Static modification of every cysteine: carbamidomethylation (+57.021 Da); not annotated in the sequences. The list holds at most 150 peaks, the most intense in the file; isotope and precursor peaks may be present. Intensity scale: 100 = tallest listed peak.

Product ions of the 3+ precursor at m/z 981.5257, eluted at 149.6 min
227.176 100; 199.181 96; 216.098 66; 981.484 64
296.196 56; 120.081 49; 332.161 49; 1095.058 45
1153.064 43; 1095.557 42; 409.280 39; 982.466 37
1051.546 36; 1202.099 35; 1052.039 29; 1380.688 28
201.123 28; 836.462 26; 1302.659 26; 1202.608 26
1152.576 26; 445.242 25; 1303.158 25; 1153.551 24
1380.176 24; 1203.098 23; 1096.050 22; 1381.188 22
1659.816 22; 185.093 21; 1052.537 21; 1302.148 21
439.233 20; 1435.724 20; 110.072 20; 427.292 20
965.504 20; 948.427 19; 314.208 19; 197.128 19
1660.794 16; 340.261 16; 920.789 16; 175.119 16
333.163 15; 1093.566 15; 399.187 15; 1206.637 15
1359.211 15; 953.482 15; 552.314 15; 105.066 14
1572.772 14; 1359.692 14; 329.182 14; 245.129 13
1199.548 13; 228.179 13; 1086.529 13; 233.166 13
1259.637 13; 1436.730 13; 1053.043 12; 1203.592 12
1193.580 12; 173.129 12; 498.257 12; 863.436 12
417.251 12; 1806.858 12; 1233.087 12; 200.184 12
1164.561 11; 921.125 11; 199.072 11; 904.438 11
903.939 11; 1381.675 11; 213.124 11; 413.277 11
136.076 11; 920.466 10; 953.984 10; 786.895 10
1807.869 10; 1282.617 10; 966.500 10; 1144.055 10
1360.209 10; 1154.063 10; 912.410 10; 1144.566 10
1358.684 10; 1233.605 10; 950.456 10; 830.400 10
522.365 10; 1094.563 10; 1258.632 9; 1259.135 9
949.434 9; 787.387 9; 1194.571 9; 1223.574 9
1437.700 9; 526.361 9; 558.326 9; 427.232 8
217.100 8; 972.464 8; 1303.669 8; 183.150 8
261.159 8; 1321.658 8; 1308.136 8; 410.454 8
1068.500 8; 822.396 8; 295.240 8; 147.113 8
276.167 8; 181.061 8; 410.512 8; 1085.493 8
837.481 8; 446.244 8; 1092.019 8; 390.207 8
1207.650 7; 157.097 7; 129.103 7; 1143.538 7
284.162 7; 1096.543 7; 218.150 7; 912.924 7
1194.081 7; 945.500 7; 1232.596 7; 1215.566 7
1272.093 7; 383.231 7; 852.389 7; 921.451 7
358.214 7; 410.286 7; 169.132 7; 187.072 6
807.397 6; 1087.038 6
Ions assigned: 227.176 -> b2; 199.181 -> a2; 296.196 -> int PVV; 120.081 -> F immonium; 1095.058 -> y19^2; 1095.557 -> y19^2 isotope; 409.280 -> b4-18; 1051.546 -> y18^2; 1202.099 -> y21^2; 1052.039 -> y18^2 isotope; 201.123 -> int LS; 836.462 -> y7; 1302.659 -> y23^2 isotope; 1202.608 -> y21^2 isotope; 1152.576 -> y20^2; 1303.158 -> y23^2 2nd isotope; 1096.050 -> y19^2 2nd isotope; 1659.816 -> y14; 185.093 -> int SP; 1052.537 -> y18^2 2nd isotope; 1302.148 -> y23^2; 1435.724 -> y12; 110.072 -> H immonium; 427.292 -> b4; 965.504 -> y8; 314.208 -> int ILS; 197.128 -> int PV; 340.261 -> b3; 1093.566 -> y9; 399.187 -> int VDSP; 1206.637 -> y10; 953.482 -> y16^2; 552.314 -> y4; 1572.772 -> y13; 228.179 -> b2 isotope; 1086.529 -> y19-17^2; 1259.637 -> y22^2 2nd isotope; 1436.730 -> y12 isotope; 1053.043 -> y18^2 3rd isotope; 1193.580 -> y21-17^2; 173.129 -> int LS-28; 1806.858 -> y15; 200.184 -> a2 isotope; 904.438 -> y15^2 isotope; 903.939 -> y15^2; 413.277 -> int LSLV; 136.076 -> Y immonium; 953.984 -> y16^2 isotope; 786.895 -> y13^2; 1807.869 -> y15 isotope; 966.500 -> y8 isotope; 1144.055 -> y20-17^2; 1144.566 -> y20-17^2 isotope; 1358.684 -> y24^2; 830.400 -> y14^2; 522.365 -> b5-18; 1094.563 -> y9 isotope; 1258.632 -> y22^2; 1259.135 -> y22^2 isotope; 1303.669 -> y23^2 3rd isotope; 1321.658 -> y11; 147.113 -> y1; 1207.650 -> y10 isotope; 157.097 -> int SP-28; 129.103 -> y1-18; 1143.538 -> y20-18^2; 284.162 -> int SPV; 1096.543 -> y19^2 3rd isotope; 1194.081 -> y21-17^2 isotope; 383.231 -> int SPVV; 410.286 -> b4-18 isotope; 169.132 -> int PV-28; 187.072 -> int EG; 1087.038 -> y19-17^2 isotope
Possible peptides:
#1 LILSLVDSPVVFSHNDLQEGNILYT[+27.9949]K (0.85)
Modifications: formylation on T25; Molecular formula: C134H212N32O42; Theoretical neutral mass: 2941.5437 Da; Intensity explained: 57%; Cleavages seen: 19 of 25; Residues the ladder does not order: P9-V10, G20-I22, L23-T25

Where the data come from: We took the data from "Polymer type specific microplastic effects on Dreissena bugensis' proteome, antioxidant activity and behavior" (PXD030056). Taxon: Dreissena rostriformis bugensis. The sample: material: digestive gland. Proteolysis: trypsin. Instrument: Q Exactive HF-X.